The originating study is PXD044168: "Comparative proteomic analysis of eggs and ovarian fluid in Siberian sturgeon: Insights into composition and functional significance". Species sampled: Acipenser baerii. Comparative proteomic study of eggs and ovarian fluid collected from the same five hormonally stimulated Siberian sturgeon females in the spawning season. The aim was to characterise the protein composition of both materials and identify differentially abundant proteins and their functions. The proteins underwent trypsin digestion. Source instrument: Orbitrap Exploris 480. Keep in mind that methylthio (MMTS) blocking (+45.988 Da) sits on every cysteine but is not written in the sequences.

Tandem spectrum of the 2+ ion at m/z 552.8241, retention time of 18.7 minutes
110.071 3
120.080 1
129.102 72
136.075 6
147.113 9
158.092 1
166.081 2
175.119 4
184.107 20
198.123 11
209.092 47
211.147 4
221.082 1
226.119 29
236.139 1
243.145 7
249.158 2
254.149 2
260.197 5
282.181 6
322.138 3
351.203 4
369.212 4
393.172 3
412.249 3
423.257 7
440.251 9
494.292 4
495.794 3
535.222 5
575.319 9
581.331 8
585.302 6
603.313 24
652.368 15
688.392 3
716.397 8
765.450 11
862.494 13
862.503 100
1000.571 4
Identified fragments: 129.102 = y1-H2O, 136.075 = immonium Y, 147.113 = y1, 226.119 = b2-NH3, 243.145 = b2, 254.149 = b5-NH3^2, 260.197 = y2, 282.181 = internal PLA, 322.138 = internal SAY, 369.212 = internal PLAS, 423.257 = y3, 440.251 = internal PLASA, 494.292 = y4, 581.331 = y5, 603.313 = internal PLASAY, 652.368 = y6, 765.450 = y7, 862.503 = y8
Best match: NKPLASAYIK
Match confidence: 0.99
Other candidates: none close
Modifications: none; Molecular formula: C51H85N13O14; Calculated monoisotopic mass: 1103.6339 Da; Intensity explained: 67%; Backbone bonds with an ion: 8 of 9; Termini: one end was not made by the enzyme